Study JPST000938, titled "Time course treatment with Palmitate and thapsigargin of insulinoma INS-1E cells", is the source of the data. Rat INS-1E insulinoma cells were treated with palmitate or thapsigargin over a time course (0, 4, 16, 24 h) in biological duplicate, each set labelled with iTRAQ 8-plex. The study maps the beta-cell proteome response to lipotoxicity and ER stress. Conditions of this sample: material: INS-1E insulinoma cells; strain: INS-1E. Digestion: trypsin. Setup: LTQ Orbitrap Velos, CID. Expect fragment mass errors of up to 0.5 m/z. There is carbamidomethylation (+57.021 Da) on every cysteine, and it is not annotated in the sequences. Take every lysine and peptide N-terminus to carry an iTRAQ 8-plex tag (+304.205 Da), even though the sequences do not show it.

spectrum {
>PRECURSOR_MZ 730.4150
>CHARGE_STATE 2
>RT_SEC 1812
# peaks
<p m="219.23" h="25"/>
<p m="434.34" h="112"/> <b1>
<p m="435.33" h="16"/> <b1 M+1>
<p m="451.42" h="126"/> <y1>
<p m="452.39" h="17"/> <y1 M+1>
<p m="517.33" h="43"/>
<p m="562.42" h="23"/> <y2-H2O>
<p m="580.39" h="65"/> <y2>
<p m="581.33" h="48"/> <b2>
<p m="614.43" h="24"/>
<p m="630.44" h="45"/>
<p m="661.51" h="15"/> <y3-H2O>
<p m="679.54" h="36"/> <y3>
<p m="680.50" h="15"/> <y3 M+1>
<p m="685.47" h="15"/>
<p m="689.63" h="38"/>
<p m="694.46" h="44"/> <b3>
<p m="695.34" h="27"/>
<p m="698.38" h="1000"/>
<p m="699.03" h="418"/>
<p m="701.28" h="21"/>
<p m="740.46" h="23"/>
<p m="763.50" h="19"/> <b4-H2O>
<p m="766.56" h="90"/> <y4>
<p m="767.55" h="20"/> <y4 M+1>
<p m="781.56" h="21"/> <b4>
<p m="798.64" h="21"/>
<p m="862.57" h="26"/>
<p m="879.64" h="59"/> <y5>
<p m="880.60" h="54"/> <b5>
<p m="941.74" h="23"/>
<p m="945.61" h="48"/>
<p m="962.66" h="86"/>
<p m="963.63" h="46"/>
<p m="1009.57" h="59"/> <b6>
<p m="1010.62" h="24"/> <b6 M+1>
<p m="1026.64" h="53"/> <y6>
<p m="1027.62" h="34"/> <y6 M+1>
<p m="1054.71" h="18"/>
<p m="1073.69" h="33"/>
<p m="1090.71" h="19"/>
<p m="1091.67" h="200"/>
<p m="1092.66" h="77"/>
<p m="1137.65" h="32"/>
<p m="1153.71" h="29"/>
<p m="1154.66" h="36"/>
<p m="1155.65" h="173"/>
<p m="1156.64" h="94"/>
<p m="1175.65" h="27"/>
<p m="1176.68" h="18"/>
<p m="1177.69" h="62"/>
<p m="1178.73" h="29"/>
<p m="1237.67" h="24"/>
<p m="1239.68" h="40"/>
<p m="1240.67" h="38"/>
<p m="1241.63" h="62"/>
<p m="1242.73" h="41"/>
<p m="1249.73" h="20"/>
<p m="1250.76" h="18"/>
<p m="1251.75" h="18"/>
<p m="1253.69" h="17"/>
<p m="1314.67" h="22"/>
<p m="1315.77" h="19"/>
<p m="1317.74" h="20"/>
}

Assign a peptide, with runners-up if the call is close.
EM[Oxidation]LSVEK (confident, 99%)

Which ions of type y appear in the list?
y1, y2, y3, y4, y5 and y6.

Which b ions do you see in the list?
b1, b2, b3, b4, b5 and b6.